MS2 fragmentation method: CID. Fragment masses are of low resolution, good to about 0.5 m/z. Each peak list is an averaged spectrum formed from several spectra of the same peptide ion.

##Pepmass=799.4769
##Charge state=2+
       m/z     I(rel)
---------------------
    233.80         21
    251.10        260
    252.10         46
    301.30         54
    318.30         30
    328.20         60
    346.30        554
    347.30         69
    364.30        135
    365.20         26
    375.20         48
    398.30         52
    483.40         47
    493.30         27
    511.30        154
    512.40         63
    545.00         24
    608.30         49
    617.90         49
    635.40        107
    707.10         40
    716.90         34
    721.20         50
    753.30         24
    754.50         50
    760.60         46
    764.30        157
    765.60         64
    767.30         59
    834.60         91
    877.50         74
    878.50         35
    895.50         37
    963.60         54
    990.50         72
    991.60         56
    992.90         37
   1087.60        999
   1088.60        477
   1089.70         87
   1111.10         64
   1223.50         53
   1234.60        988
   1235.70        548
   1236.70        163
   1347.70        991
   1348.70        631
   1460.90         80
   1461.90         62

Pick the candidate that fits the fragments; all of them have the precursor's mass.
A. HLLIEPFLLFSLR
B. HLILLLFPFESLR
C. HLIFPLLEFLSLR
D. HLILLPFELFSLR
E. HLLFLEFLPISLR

C - HLIFPLLEFLSLR. b and y ions matched: 12 for A, 9 for B, 19 for C, 12 for D and 12 for E.

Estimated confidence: secure, 99%
Labelled peaks:
y3	375.20
y5	635.40
y6	764.30
y7	877.50
y8	990.50
y9	1087.60
y10	1234.60
y10 2+	617.90
y11	1347.70
y12	1460.90
b2	251.10
b3	364.30
b4	511.30
b5	608.30
b7	834.60
b8	963.60
b3-H2O	346.30
b4-H2O	493.30
a4	483.40
b3 isotope	365.20
b4 isotope	512.40
y7 isotope	878.50
y8 isotope	991.60
y9 isotope	1088.60
y10 isotope	1235.70
y11 isotope	1348.70
y12 isotope	1461.90